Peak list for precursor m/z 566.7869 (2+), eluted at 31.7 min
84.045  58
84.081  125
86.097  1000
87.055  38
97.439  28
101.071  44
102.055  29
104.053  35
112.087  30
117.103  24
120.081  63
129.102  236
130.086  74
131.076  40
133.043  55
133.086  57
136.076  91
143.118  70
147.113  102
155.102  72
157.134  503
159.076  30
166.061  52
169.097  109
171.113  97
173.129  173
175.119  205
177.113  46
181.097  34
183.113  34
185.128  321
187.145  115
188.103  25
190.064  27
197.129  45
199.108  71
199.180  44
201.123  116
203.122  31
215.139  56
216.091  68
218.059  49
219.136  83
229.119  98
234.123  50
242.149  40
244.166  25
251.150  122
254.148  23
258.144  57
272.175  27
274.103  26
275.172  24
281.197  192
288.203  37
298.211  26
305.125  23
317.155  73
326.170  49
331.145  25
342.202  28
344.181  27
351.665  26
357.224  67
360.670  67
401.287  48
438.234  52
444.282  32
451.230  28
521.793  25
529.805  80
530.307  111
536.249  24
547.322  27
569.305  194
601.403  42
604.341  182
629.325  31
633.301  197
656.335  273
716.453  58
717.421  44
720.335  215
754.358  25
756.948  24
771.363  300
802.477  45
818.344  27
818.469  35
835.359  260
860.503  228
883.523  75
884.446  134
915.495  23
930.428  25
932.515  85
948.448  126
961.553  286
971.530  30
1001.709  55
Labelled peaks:
86.097 → imm(L/I)
104.053 → imm(M)
112.087 → imm(R-NH3)
157.134 → a2
175.119 → y1
185.128 → b2
298.211 → b3
317.155 → y5^2
342.202 → internal LID
351.665 → y6-H2O^2
357.224 → y3-CH4SO
360.670 → y6^2
536.249 → y4
569.305 → y5-CH4SO
633.301 → y5
656.335 → y6-CH4SO
720.335 → y6
771.363 → y7-CH4SO
818.344 → y7-NH3
835.359 → y7
884.446 → y8-CH4SO
930.428 → y8-H2O
948.448 → y8
Candidate peptides:
* ALIDSPDM[Oxidation]VR | very strong, 99%
Modified residues: oxidation on M8 | Molecular formula: C47H81N13O17S | Monoisotopic mass: 1131.5594 Da

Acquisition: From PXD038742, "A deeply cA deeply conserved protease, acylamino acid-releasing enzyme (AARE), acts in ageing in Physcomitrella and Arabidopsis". Conditions of this sample: organism: Physcomitrella patens. Protease for the digest: trypsin. The peptides were measured on Q Exactive.